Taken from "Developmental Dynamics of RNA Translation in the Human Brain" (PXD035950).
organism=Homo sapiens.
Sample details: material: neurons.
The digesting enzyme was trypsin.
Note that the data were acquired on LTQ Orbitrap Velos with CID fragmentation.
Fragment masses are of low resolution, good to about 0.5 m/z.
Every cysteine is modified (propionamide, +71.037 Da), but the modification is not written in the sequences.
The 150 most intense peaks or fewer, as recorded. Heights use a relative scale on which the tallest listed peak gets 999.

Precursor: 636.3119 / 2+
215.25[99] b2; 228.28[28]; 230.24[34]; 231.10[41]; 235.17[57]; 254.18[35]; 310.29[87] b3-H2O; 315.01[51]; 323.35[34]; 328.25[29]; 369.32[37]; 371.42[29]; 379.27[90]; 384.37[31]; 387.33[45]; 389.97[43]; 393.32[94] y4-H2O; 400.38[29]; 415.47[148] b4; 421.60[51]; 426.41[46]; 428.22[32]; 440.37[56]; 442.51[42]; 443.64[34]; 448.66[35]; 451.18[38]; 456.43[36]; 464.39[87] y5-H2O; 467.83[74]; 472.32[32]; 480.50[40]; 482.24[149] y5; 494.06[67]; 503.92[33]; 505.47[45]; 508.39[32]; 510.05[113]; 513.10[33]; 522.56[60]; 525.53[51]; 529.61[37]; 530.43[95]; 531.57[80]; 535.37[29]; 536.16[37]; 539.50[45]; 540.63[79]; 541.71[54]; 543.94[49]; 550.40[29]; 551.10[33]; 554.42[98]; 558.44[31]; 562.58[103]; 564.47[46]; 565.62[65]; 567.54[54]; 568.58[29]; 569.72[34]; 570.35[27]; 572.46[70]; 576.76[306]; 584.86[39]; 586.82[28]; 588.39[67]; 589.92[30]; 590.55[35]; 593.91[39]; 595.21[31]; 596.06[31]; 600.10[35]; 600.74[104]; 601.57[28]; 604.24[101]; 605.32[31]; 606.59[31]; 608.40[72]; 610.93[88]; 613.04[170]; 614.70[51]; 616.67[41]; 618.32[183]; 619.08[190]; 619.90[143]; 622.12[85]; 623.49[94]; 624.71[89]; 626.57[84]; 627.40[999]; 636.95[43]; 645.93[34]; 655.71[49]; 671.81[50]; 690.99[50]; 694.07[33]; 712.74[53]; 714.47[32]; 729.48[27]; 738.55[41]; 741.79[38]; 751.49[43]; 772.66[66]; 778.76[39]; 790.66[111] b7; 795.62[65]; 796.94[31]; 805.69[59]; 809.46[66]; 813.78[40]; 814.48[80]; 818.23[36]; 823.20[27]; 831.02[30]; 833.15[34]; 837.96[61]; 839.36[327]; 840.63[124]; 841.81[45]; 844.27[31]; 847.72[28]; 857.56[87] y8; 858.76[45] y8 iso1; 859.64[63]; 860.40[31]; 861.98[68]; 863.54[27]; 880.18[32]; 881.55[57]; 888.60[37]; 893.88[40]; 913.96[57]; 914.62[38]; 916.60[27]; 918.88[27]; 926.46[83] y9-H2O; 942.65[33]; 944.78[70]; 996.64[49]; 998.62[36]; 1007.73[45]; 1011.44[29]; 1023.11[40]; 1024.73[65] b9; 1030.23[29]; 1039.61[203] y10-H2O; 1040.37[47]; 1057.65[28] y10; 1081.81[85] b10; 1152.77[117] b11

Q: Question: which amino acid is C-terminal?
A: The residue is threonine (T).

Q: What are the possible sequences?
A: LTISPDYAYGAT, probability 0.99